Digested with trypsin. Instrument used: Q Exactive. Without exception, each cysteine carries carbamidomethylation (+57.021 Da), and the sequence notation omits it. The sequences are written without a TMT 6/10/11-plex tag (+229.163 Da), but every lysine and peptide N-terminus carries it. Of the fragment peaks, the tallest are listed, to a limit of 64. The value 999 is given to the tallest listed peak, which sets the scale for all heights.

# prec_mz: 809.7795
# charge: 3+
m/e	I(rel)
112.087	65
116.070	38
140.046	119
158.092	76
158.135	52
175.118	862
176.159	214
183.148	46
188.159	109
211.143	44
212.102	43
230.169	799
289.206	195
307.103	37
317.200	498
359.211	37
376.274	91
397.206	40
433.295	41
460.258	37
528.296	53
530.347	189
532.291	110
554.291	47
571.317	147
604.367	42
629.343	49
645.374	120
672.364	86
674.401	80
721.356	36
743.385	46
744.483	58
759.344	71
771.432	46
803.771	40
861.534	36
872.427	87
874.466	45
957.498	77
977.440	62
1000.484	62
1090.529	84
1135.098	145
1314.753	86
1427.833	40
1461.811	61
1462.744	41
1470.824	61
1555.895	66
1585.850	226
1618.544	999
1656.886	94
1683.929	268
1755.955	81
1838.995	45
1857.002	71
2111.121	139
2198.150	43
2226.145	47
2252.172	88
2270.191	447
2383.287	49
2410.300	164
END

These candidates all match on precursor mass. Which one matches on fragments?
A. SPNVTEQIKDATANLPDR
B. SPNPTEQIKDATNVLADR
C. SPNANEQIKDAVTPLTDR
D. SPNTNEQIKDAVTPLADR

The answer is D, SPNTNEQIKDAVTPLADR. Matched b and y ions per candidate: 4 for A, 4 for B, 4 for C and 20 for D.

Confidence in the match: 0.99
Marked peaks: 175.12 [y1]; 230.17 [tag ion]; 317.20 [b1]; 1585.85 [b10]; 289.21 [a1]; 571.32 [y5]; 2111.12 [y17]; 1656.89 [b11]; 872.43 [b6]; 672.36 [y6]; 1314.75 [y10]; 1755.96 [b12]; 957.50 [y9]; 158.09 [y1-NH3]; 1857.00 [b13]; 1555.90 [y12]; 112.09 [imm. R-NH3]; 1000.48 [b7]; 1470.82 [b9]; 528.30 [b3]; 629.34 [b4]; 554.29 [y5-NH3]; 771.43 [y7]; 743.39 [b5]; 1839.00 [b13-H2O]; 803.77 [precursor-H2O(3+)]; 397.21 [internal PLAD]; 1427.83 [y11]